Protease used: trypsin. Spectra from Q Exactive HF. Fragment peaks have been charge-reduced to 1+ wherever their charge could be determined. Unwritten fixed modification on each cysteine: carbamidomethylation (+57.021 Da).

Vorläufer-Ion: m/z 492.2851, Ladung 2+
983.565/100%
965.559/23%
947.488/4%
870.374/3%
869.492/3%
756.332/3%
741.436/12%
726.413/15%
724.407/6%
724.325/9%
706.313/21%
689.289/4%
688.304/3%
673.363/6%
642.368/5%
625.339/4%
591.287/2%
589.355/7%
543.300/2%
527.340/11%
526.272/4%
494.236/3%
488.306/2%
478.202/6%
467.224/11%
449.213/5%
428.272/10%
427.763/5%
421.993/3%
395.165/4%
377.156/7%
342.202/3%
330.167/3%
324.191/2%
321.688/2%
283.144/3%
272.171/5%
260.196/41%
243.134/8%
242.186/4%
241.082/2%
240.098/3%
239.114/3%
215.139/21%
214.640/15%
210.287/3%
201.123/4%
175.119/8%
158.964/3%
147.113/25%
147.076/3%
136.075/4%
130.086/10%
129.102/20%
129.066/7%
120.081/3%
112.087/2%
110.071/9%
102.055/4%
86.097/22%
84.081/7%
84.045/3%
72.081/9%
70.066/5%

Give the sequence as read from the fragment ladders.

Precursor at m/z 492.2851 and 2+, hence neutral mass 982.556 Da.

y series | from C-terminus | start H2O + H+ (19.018):
y1 175.119: +156.101 = R
y2 272.171: +97.052 = P
y3 428.272: +156.101 = R
y4 543.300: +115.028 = D
y5 642.368: +99.068 = V
y6 741.436: +99.068 = V
Gap between the last y ion and the whole peptide (MH+): 242.13 = a gap (could be E + L/I, or K + N, in either order)

Starting from a proton (1.007), the b series reads from the N-terminus:
b2 243.134: +242.127 = a gap (could be E + L/I, or K + N, in either order)
b3 342.202: +99.068 = V

Reading, N- to C-terminus: [242.127]VVDRPR (unresolved stretches are given as masses).

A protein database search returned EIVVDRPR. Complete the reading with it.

EI weighs 242.127, for the gap of 242.127.
Whole peptide: calculated 982.556 Da, measured 982.556.

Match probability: 0.99
Annotated peaks: 983.565: precursor | 86.097: Imm-L/I | 215.139: a(2) | 741.436: y(6) | 428.272: y(3) | 72.081: Imm-V | 243.134: b(2) | 175.119: y(1) | 724.407: y(6)-NH3 | 427.763: y(7) 2+ | 642.368: y(5) | 272.171: y(2) | 70.066: Imm-P | 625.339: y(5)-NH3 | 526.272: y(4)-NH3 | 102.055: a(1) | 84.045: Imm-E-H2O | 342.202: b(3) | 324.191: b(3)-H2O | 112.087: Imm-R-NH3 | 321.688: y(5) 2+ | 543.300: y(4)